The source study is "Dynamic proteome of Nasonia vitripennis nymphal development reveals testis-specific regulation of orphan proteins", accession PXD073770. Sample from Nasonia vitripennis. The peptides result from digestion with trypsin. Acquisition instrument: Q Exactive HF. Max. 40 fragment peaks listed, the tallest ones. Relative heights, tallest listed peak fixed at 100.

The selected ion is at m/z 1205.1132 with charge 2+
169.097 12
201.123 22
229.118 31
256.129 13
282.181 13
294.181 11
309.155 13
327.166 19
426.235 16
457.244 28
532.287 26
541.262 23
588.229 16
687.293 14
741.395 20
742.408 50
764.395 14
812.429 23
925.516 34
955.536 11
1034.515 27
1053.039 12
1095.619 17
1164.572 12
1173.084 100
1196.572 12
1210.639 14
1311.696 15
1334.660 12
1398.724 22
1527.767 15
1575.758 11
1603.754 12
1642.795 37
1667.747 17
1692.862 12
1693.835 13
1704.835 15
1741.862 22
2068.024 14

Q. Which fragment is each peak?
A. internal PA (169.097); a2 (201.123); b2 (229.118); internal PAS (256.129); internal LPA (282.181); y2 (294.181); internal PASA (327.166); internal PASAV (426.235); y3 (457.244); internal PASAVD (541.262); y6 (741.395); y14++ (764.395); y7 (812.429); y8 (925.516); y20++ (1034.515); y10 (1095.619); y11 (1210.639); y12 (1311.696); y13 (1398.724); y14 (1527.767); y15 (1642.795); y16 (1741.862); y20 (2068.024)

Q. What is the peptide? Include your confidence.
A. DLLPASAVDESTDAVLANAVYFK, firm

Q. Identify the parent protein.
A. Serpin domain-containing protein (A0A7M6UNT5), residues 189 to 211.

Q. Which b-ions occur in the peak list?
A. b2.

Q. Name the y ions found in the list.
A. y2, y3, y6, y7, y8, y10, y11, y12, y13, y14, y15, y16 and y20.

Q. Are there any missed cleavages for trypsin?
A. Missed cleavages: none.